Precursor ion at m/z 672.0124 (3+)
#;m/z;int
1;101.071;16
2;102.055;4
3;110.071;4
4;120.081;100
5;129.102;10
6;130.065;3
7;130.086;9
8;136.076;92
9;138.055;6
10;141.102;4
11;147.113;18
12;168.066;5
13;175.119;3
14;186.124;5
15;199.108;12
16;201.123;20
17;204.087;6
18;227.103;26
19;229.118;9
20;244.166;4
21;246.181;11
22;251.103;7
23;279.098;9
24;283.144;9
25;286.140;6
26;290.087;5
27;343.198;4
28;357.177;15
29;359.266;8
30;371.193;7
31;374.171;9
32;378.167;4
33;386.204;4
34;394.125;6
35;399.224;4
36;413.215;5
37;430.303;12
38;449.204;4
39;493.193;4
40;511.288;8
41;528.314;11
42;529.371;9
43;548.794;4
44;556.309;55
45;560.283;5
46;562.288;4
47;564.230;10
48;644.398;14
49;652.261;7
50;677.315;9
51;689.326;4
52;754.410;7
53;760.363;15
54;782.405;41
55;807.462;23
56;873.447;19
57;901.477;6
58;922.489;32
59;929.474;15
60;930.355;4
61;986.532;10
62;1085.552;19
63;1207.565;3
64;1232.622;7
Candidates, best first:
- [Carbamidomethyl]-KAEGIPEFYDYDVALVK, 45%
- K[Carbamidomethyl]AEGIPEFYDYDVALVK, 40%
- none of these, 15%
Same sequence; the site is what is uncertain.
Peak annotations, assuming the first: 147.113 [y1], 246.181 [y2], 359.266 [y3], 430.303 [y4], 529.371 [y5], 644.398 [y6], 807.462 [y7], 922.489 [y8], 1085.552 [y9], 1232.622 [y10], 186.124 [b1], 386.204 [b3], 556.309 [b5], 782.405 [b7], 929.474 [b8], 1207.565 [b10], 129.102 [y1-H2O], 130.086 [y1-NH3], 120.081 [b2-H2O++], 528.314 [a5], 754.410 [a7], 901.477 [a8], 199.108 [int(PE-CO)], 227.103 [int(PE)], 251.103 [int(YD-CO)], 279.098 [int(YD)], 286.140 [int(DVA)], 371.193 [int(AEGI)], 374.171 [int(PEF)], 378.167 [int(YDV)], 394.125 [int(DYD)], 399.224 [int(DVAL)], 449.204 [int(YDVA)], 493.193 [int(DYDV)], 652.261 [int(PEFYD)], 102.055 [imm(E)], 136.076 [imm(Y)]

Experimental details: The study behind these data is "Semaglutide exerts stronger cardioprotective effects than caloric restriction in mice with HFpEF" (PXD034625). Sampled organism(s): Mus musculus. Recorded for this sample: material: blood plasma. Protease used: trypsin. Fragmentation by HCD.